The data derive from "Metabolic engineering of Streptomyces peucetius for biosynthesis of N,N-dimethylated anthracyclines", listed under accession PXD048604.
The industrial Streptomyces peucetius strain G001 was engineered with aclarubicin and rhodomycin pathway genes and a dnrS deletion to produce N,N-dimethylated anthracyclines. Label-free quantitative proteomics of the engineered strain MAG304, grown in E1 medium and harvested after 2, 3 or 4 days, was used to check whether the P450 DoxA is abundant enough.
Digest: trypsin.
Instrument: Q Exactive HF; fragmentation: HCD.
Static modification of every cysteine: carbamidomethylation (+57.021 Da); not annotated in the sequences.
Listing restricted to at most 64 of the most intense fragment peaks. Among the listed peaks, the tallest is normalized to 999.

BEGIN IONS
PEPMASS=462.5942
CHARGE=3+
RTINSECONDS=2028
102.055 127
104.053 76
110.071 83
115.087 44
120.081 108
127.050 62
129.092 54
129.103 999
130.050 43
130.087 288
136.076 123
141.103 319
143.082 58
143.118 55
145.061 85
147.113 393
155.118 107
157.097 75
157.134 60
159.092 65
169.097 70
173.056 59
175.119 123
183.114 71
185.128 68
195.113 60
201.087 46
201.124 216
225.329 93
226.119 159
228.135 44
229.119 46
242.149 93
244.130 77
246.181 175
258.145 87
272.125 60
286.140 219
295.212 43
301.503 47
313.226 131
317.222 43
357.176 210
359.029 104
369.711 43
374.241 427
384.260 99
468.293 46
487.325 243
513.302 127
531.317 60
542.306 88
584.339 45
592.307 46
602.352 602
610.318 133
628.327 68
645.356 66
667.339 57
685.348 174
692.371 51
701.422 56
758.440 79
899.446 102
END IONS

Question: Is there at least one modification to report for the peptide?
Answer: Yes, modified as follows: deamidation on N6.

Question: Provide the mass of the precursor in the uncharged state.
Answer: Using (m/z − 1.00728) × 3, the mass is 1384.761 Da.

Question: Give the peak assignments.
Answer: 129.103 y1-18, 602.352 y6, 374.241 y4, 147.113 y1, 130.087 y1-17, 487.325 y5, 286.140 DLG internal, 201.124 DL-28 internal, 357.176 DLGA internal, 246.181 y2, 685.348 b7, 610.318 b6-18, 313.226 b3, 102.055 imm(E), 513.302 b5, 899.446 b9, 384.260 b4, 242.149 LGA internal, 145.061 N[+0.9840]G-28 internal, 758.440 y8, 157.097 GV internal, 185.128 LA internal, 628.327 b6, 157.134 LA-28 internal, 272.125 AAE internal, 173.056 N[+0.9840]G internal, 143.082 AA internal, 667.339 b7-18, 701.422 y7, 229.119 DL internal, 201.087 AE internal, 584.339 y6-18, 115.087 AA-28 internal, 228.135 GAV internal, 295.212 b3-18, 317.222 y3

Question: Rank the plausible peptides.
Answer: {"KLAAEN[+0.9840]GVDLGAVK": "99%"}

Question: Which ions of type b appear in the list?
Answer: b3, b4, b5, b6, b7 and b9.